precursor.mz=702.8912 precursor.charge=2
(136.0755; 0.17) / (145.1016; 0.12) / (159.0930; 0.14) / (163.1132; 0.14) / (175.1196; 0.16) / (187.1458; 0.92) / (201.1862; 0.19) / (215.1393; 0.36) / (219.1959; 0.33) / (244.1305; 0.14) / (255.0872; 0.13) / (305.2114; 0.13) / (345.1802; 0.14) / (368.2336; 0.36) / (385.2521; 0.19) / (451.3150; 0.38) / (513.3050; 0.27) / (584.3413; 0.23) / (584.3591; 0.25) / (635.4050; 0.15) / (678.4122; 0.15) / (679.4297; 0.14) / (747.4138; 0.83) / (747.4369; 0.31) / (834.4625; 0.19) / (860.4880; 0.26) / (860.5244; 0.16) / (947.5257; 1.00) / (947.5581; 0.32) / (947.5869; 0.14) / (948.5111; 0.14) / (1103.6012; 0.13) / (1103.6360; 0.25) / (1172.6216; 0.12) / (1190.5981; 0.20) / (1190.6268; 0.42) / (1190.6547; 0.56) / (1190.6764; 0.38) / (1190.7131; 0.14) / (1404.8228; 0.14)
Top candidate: TLSGVSLYAGAPLR
Match confidence: near certain, 99%
PTMs: none | Formula: C63H105N17O19 | Precursor mass error: -6.7 ppm | Explained intensity: 54% | Measured neutral mass: 1403.768 Da | Stretches of unproven order: T1-L2, G4-V5, G10-A11, P12-L13
Fragment ions:
(136.0755; 0.17) [imm(Y)] / (145.1016; 0.12) [?] / (159.0930; 0.14) [?] / (163.1132; 0.14) [?] / (175.1196; 0.16) [y(1)] / (187.1458; 0.92) [a(2)] / (201.1862; 0.19) [?] / (215.1393; 0.36) [b(2)] / (219.1959; 0.33) [?] / (244.1305; 0.14) [internal SGV] / (255.0872; 0.13) [?] / (305.2114; 0.13) [?] / (345.1802; 0.14) [?] / (368.2336; 0.36) [y(3)-NH3] / (385.2521; 0.19) [y(3)] / (451.3150; 0.38) [?] / (513.3050; 0.27) [y(5)] / (584.3413; 0.23) [?] / (584.3591; 0.25) [y(6)] / (635.4050; 0.15) [?] / (678.4122; 0.15) [?] / (679.4297; 0.14) [?] / (747.4138; 0.83) [y(7)] / (747.4369; 0.31) [?] / (834.4625; 0.19) [?] / (860.4880; 0.26) [y(8)] / (860.5244; 0.16) [?] / (947.5257; 1.00) [y(9)] / (947.5581; 0.32) [?] / (947.5869; 0.14) [?] / (948.5111; 0.14) [?] / (1103.6012; 0.13) [?] / (1103.6360; 0.25) [y(11)] / (1172.6216; 0.12) [y(12)-H2O] / (1190.5981; 0.20) [?] / (1190.6268; 0.42) [?] / (1190.6547; 0.56) [y(12)] / (1190.6764; 0.38) [?] / (1190.7131; 0.14) [?] / (1404.8228; 0.14) [?]

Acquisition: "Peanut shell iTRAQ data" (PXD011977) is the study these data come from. Sample organism: Arachis hypogaea. The sample: run type: fraction series; material: shell; extract: high-pH reversed-phase peptide fraction; itraq channels: mixed treatment conditions. Protease: trypsin. The measurements were made on TripleTOF 5600.